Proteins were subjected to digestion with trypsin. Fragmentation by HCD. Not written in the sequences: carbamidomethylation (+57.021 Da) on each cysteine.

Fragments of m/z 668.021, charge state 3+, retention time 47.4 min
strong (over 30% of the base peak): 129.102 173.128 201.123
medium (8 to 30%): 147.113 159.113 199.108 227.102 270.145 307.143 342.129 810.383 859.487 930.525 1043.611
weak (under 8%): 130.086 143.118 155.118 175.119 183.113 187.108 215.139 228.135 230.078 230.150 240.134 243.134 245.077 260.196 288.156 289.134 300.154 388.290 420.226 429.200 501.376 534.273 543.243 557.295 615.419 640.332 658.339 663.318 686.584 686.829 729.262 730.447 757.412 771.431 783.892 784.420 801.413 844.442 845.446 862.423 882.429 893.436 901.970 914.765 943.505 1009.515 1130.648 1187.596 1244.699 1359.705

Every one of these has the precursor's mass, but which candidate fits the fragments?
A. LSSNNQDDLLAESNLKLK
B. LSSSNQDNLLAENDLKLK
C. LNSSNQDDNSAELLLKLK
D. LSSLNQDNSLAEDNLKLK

Chosen: D (LSSLNQDNSLAEDNLKLK). Per candidate, the matched b and y ions number 7 for A, 11 for B, 6 for C and 15 for D.

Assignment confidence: very high, 99%
Peaks accounted for:
  129.102 y1-H2O
  130.086 y1-NH3
  147.113 y1
  173.128 a2
  183.113 b2-H2O
  201.123 b2
  228.135 int(LN)
  230.078 int(DN)
  245.077 int(ED)
  260.196 y2
  270.145 b3-H2O
  288.156 b3
  388.290 y3
  429.200 int(LAED)
  501.376 y4
  615.419 y5
  730.447 y6
  801.413 y14^2
  859.487 y7
  930.525 y8
  1043.611 y9
  1130.648 y10
  1244.699 y11
  1359.705 y12